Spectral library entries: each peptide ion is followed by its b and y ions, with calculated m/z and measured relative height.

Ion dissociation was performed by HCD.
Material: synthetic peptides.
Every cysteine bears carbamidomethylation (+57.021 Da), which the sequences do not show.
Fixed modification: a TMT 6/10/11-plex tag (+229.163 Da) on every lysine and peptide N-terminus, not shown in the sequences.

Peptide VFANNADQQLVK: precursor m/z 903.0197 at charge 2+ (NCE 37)
329.239 | 87 [b1+],
376.276 | 100 [y1+],
475.344 | 46 [y2+],
476.307 | 54 [b2+],
547.344 | 31 [b3+],
588.428 | 36 [y3+],
661.387 | 29 [b4+],
716.487 | 19 [y4+],
775.430 | 31 [b5+],
844.545 | 36 [y5+],
846.467 | 17 [b6+],
959.572 | 15 [y6+],
961.494 | 59 [b7+],
1030.609 | 13 [y7+],
1089.553 | 22 [b8+],
1144.652 | 10 [y8+],
1217.611 | 25 [b9+],
1258.695 | 10 [y9+],
1329.732 | 11 [y10+],
1330.695 | 21 [b10+],
1429.764 | 10 [b11+],
1476.801 | 16 [y11+]

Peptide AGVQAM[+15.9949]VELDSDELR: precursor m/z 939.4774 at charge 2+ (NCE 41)
175.119 | 62 [y1+],
288.203 | 78 [y2+],
301.207 | 40 [b1+],
358.229 | 62 [b2+],
417.246 | 78 [y3+],
457.297 | 65 [b3+],
532.273 | 9 [y4+],
585.356 | 56 [b4+],
619.305 | 100 [y5+],
656.393 | 44 [b5+],
734.332 | 9 [y6+],
803.428 | 9 [b6+],
847.416 | 20 [y7+],
976.458 | 6 [y8+],
1075.527 | 11 [y9+]

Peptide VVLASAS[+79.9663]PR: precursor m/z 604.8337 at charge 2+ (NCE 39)
175.119 | 40 [y1+],
272.172 | 100 [y2+],
329.239 | 55 [b1+],
428.307 | 46 [b2+],
541.391 | 36 [b3+],
612.428 | 37 [b4+],
699.460 | 23 [b5+],
770.497 | 5 [b6+]